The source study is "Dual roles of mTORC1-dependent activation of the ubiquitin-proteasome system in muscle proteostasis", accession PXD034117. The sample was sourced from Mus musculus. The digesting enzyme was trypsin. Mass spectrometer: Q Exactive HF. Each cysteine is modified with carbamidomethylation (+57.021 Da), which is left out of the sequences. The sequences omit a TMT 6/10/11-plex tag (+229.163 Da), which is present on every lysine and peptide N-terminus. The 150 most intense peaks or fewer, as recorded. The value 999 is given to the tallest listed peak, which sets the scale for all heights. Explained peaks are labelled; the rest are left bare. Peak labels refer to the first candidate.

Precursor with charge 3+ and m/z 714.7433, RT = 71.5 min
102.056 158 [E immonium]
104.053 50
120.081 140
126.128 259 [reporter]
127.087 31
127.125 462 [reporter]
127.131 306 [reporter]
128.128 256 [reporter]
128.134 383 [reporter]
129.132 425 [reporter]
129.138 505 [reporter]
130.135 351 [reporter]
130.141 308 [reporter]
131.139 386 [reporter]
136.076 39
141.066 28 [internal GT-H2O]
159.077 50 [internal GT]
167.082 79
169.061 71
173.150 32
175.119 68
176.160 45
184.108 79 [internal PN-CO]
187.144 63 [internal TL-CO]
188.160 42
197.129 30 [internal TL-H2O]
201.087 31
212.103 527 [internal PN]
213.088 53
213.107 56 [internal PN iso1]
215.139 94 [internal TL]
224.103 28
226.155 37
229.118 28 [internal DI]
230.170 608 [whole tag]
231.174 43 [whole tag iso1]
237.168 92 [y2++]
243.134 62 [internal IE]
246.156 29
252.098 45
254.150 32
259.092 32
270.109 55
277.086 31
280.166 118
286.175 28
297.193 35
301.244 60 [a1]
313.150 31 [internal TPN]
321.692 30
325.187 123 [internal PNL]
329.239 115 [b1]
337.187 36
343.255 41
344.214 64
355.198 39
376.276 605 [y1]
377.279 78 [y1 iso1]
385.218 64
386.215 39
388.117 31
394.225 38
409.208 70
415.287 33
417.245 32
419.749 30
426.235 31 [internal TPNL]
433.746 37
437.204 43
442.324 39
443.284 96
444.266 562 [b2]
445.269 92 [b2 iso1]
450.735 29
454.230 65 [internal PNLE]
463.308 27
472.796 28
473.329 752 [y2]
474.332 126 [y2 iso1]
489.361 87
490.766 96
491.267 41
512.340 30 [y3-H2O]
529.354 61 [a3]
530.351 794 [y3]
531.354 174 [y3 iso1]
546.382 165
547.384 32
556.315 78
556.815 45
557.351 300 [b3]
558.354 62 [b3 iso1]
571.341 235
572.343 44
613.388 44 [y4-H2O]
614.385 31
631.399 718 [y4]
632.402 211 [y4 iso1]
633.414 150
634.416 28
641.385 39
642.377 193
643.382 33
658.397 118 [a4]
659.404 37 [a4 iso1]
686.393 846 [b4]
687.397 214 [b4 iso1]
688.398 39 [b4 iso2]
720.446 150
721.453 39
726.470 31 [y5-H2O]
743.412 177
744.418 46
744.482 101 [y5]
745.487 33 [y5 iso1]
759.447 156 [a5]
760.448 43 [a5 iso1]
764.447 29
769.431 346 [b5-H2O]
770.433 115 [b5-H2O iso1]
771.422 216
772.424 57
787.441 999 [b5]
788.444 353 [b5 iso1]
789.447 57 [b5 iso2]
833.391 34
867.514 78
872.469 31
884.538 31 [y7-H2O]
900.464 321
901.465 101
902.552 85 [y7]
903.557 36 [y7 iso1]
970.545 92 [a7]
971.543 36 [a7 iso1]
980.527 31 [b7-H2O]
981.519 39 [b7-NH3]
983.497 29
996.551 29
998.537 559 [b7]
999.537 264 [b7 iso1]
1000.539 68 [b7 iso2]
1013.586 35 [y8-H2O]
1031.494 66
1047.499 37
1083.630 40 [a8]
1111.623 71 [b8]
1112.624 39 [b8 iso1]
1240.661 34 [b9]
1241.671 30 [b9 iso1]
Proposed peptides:
1) VDIETPNLEGTLTGPK	confident, 99%
Mods: only the fixed ones | Chemical formula: C89[13C]8H162N20[15N]2O31 | Matched intensity: 77% | Source protein: AHNAK nucleoprotein (Ahnak, E9Q616) | Position in protein: 547-562 | Measured neutral mass: 2141.208 Da